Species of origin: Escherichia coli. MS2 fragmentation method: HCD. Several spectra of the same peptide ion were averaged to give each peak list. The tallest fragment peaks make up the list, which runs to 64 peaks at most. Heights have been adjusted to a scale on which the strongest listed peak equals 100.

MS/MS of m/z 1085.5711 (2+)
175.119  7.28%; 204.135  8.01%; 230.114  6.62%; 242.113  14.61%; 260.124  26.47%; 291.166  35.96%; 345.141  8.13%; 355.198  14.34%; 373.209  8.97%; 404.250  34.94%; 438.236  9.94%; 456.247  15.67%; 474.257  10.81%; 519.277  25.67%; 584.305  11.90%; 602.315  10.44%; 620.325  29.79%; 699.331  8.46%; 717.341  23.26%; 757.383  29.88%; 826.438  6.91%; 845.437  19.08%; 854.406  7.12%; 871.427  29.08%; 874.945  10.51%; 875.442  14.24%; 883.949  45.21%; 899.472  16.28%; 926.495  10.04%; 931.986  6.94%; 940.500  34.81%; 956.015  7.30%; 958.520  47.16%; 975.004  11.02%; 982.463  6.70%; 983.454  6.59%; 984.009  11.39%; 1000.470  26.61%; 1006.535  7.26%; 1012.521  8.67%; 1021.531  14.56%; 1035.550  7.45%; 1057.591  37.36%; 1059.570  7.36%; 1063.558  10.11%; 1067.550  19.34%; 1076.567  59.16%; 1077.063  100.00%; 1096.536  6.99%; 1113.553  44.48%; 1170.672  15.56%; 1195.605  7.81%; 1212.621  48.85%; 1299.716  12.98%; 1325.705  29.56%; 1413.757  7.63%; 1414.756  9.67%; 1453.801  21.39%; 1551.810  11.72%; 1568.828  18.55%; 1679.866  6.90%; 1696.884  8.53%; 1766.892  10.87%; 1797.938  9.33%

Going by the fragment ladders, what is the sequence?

The uncharged mass of the precursor at m/z 1085.5711 (2+) is 2169.128 Da.

From the C-terminus, the y series, with water plus one proton (19.018) as its origin:
y2 204.135: +185.117 = a gap that may be G + K (this step gives no order)
y3 291.166: +87.031 = S
y4 404.250: +113.084 = L/I
y5 519.277: +115.027 = D
y6 620.325: +101.048 = T
y7 757.383: +137.058 = H
y8 871.427: +114.044 = N
y9 1000.470: +129.043 = E
y10 1113.553: +113.083 = L/I
y11 1212.621: +99.068 = V
y12 1325.705: +113.084 = L/I
y13 1453.801: +128.096 = K
y14 1568.828: +115.027 = D
y15 1696.884: +128.056 = Q
y16 1797.938: +101.054 = T
Gap from the last y ion to MH+: 372.20 = unidentified residues

b ions, from the N-terminus, starting at a proton (1.007):
b 260.124: +259.117 = a gap that may be C + R, or K + M, or M + Q (this step gives no order)
b 373.209: +113.085 = L/I
b 474.257: +101.048 = T
b 602.315: +128.058 = Q
b 717.341: +115.026 = D
b 845.437: +128.096 = K
b 958.520: +113.083 = L/I
b 1057.591: +99.071 = V
b 1170.672: +113.081 = L/I
b 1299.716: +129.044 = E
b 1413.757: +114.041 = N
b 1766.892: +353.135 = unidentified residues

Putting the steps together: <gap 259.117>LTQDKLVLENHTDLS<gap 185.117>. This is not a full sequence. Leu and Ile weigh the same, so both are written L.

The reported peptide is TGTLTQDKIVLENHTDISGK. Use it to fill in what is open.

259.117 = TGT (calculated 259.117)
185.117 = GK (calculated 185.116)
Whole peptide: calculated 2169.128 Da, measured 2169.128.

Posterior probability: 0.99
Peak annotations:
* 1077.063 = parent-NH3^2
* 1076.567 = parent-H2O^2
* 1212.621 = y11
* 958.520 = b9
* 883.949 = b16^2
* 1113.553 = y10
* 1057.591 = b10
* 291.166 = y3
* 404.250 = y4
* 940.500 = b17^2
* 757.383 = y7
* 620.325 = y6
* 1325.705 = y12
* 871.427 = y8
* 1000.470 = y9
* 260.124 = b3
* 519.277 = y5
* 717.341 = b7
* 1453.801 = y13
* 845.437 = b8
* 1568.828 = y14
* 899.472 = y16^2
* 456.247 = b5-H2O
* 1170.672 = b11
* 242.113 = b3-H2O
* 355.198 = b4-H2O
* 875.442 = b16-NH3^2
* 1299.716 = b12
* 584.305 = b6-H2O
* 1551.810 = y14-NH3
* 984.009 = b18^2
* 975.004 = b18-H2O^2
* 1766.892 = b16
* 474.257 = b5
* 874.945 = b16-H2O^2
* 602.315 = b6
* 1414.756 = b13 iso1
* 1797.938 = y16
* 373.209 = b4
* 1012.521 = b19^2
* 1696.884 = y15
* 699.331 = b7-H2O
* 345.141 = int. TQD
* 204.135 = y2
* 1195.605 = y11-NH3
* 1413.757 = b13
* 956.015 = y17^2
* 1006.535 = y18^2
* 854.406 = y8-NH3
* 1096.536 = y10-NH3
* 931.986 = b17-NH3^2
* 826.438 = b15^2
* 1679.866 = y15-NH3
* 982.463 = y9-H2O
* 230.114 = int. TQ
* 983.454 = y9-H2O iso1